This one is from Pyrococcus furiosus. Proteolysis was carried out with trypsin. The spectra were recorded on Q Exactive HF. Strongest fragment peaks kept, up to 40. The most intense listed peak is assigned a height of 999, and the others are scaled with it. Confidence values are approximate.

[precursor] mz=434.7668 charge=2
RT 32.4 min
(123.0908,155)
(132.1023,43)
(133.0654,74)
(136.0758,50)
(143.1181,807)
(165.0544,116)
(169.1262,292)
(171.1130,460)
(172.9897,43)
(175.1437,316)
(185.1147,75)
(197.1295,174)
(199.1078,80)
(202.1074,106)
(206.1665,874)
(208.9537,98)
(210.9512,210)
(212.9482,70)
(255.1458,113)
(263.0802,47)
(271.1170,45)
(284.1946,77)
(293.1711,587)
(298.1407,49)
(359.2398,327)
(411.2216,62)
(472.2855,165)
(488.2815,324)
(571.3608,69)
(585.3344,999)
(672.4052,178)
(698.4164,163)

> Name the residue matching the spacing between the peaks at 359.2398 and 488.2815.
With a residue mass of 129.0426, glutamate (E) matches the gap of 129.0417.

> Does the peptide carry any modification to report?
No reportable modification.

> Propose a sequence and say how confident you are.
GILPEAIR - 98%

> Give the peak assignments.
143.12: a2; 171.11: b2; 284.19: b3; 293.17: y5²⁺; 298.14: internal-PEA; 359.24: y3; 411.22: internal-LPEA; 488.28: y4; 585.33: y5; 698.42: y6

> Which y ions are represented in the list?
y3, y4, y5 and y6.